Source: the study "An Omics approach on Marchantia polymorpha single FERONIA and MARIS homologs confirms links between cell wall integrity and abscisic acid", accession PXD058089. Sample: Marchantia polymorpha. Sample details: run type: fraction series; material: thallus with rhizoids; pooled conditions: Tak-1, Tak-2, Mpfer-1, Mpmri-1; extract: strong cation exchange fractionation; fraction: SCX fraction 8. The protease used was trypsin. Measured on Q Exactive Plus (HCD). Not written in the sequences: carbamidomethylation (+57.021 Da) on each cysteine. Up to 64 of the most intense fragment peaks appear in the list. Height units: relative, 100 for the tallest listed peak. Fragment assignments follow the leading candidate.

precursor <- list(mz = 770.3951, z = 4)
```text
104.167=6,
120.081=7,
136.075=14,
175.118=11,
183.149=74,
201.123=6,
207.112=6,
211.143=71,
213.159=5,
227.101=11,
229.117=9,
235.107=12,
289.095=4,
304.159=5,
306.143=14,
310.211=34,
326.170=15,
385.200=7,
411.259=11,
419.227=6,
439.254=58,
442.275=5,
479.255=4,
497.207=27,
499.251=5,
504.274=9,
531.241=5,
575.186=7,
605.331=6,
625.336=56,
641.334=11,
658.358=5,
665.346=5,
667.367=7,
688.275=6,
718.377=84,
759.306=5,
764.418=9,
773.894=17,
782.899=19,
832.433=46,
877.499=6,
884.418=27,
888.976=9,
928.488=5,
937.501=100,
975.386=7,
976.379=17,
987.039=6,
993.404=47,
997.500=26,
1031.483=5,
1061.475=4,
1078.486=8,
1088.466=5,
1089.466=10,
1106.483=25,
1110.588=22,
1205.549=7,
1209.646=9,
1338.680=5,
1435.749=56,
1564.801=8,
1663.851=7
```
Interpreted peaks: immonium Y = 136.075; y1 = 175.118; int(PI-CO) = 183.149; int(SI) = 201.123; a2 = 207.112; int(PI) = 211.143; int(LV) = 213.159; int(EP) = 227.101; int(VE) = 229.117; b2 = 235.107; int(CQ) = 289.095; y2 = 304.159; b3 = 306.143; int(LVP) = 310.211; int(VEP) = 326.170; y7(2+) = 385.200; b4 = 419.227; int(PIVE) = 439.254; y13(3+) = 479.255; y9(2+) = 499.251; y4 = 504.274; y11(2+) = 605.331; y17(3+) = 625.336; y5 = 641.334; y18(3+) = 658.358; int(PIVEPE) = 665.346; int(PEVLLD) = 667.367; y13(2+) = 718.377; y14-H2O(2+) = 773.894; y14(2+) = 782.899; y15(2+) = 832.433; y8 = 884.418; y16(2+) = 888.976; y17-H2O(2+) = 928.488; y17(2+) = 937.501; b9-H2O = 975.386; b9-NH3 = 976.379; y18(2+) = 987.039; b9 = 993.404; y9 = 997.500; b10-NH3 = 1089.466; b10 = 1106.483; y10 = 1110.588; b11 = 1205.549; y11 = 1209.646; y13 = 1435.749; y14 = 1564.801; y15 = 1663.851
Proposed peptides:
1. YAAICQDNGLVPIVEPEVLLDGAHSIER 99%
Modifications: only the fixed ones; Chemical formula: C135H216N36O44S; Monoisotopic mass: 3077.5492 Da; Matched intensity: 89%; Observed mass: 3077.551 Da